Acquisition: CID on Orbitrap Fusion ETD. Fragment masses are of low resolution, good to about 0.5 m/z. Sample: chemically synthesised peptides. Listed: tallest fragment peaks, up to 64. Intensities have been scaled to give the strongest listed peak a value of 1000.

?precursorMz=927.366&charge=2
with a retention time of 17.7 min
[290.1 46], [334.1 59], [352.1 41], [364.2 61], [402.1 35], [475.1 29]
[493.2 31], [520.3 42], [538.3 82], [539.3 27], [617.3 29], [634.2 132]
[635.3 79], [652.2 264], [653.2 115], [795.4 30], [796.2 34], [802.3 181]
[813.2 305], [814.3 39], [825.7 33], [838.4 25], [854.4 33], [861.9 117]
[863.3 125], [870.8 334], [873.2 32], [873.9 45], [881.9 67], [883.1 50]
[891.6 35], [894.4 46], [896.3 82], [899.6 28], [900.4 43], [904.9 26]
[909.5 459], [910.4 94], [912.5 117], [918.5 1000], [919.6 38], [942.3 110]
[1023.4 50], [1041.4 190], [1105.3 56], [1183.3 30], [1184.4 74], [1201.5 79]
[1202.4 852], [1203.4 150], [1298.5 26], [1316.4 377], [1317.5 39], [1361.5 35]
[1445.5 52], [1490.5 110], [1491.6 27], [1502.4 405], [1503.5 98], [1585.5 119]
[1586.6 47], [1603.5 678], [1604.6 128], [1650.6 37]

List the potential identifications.
  IHTGENPYEC(cam)C(cam)EC(cam)GK	very high, 99%

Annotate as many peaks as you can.
| m/z | ion |
|---|---|
| 918.5 | precursor-H2O++ |
| 1202.4 | y9 |
| 1603.5 | y13 |
| 1502.4 | y12 |
| 1316.4 | y10 |
| 870.8 | y14++ |
| 813.2 | y6 |
| 652.2 | b6 |
| 1041.4 | b9 |
| 802.3 | y13++ |
| 1203.4 | y9 isotope |
| 634.2 | b6-H2O |
| 1604.6 | y13 isotope |
| 1585.5 | y13-H2O |
| 912.5 | b8 |
| 861.9 | y14-H2O++ |
| 653.2 | y5 |
| 1490.5 | b12 |
| 942.3 | y7 |
| 1503.5 | y12 isotope |
| 538.3 | b5 |
| 1201.5 | b10 |
| 364.2 | y3 |
| 334.1 | b3-H2O |
| 1105.3 | y8 |
| 1445.5 | y11 |
| 1023.4 | b9-H2O |
| 894.4 | b8-H2O |
| 520.3 | b5-H2O |
| 352.1 | b3 |
| 1317.5 | y10 isotope |
| 814.3 | y6 isotope |
| 1650.6 | b13 |
| 1361.5 | b11 |
| 796.2 | y6-NH3 |
| 493.2 | y4 |
| 1183.3 | b10-H2O |
| 475.1 | y4-H2O |
| 539.3 | b5 isotope |
| 1491.6 | b12 isotope |
| 1298.5 | y10-H2O |

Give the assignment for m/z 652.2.
The signal at m/z 652.2 is annotated b6: the first 6 residues (IHTGEN), charge 1+.

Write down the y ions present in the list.
y3, y4, y5, y6, y7, y8, y9, y10, y11, y12, y13 and y14.